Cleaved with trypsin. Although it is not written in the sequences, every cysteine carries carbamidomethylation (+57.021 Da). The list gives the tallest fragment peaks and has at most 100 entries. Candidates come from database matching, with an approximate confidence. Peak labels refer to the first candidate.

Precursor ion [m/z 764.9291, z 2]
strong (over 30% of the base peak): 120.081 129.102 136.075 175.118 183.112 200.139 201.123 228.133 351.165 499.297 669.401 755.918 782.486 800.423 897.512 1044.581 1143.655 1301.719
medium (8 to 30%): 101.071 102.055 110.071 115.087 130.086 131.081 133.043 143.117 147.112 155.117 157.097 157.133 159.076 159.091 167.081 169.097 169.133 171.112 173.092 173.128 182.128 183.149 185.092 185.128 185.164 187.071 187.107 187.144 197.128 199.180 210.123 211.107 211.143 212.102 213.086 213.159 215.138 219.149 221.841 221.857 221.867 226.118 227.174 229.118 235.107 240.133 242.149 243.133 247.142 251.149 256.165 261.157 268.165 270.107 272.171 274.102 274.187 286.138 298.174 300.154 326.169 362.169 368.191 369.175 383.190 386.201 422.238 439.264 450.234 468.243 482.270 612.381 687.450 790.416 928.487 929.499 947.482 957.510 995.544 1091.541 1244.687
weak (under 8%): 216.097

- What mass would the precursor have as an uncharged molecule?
  1527.844 Da, the result of (m/z minus 1.00728) times 2.

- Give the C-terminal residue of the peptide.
  Arginine (R)

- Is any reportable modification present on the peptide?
  The answer is no.

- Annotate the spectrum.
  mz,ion
175.118,y1+ +R
274.187,y2+ +V
499.297,y4+ +PQ
612.381,y5+ +L
669.401,y6+ +G
782.486,y7+ +L
897.512,y8+ +D
1044.581,y9+ +F
1143.655,y10+ +V
1244.687,y11+ +T
1301.719,y12+ +G
228.133,b2+ +QV
386.201,b4+ +GT
482.270,y4-NH3+
210.123,b2-H2O+
211.107,b2-NH3+
368.191,b4-H2O+
369.175,b4-NH3+
468.243,b5-NH3+
101.071,a1+
200.139,a2+
755.918,precursor-H2O++
129.102,int VG-CO
131.081,int GT-CO
143.117,int LG-CO
157.097,int VG
159.076,int GT
171.112,int LG
173.128,int TV-CO
183.112,int TV-H2O
183.149,int LP-CO
201.123,int TV
211.143,int LP
219.149,int VF-CO
226.118,int PQ
229.118,int DL
247.142,int VF
268.165,int GLP
286.138,int DLG
362.169,int VFD
120.081,immonium F

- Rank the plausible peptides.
  QVGTVFDLGLPQVR - firm

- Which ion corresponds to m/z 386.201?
  That peak, m/z 386.201, is b4+: the first 4 residues (QVGT), charge 1+.

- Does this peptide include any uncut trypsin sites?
  It has none.

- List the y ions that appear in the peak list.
  y1, y2, y4, y5, y6, y7, y8, y9, y10, y11 and y12.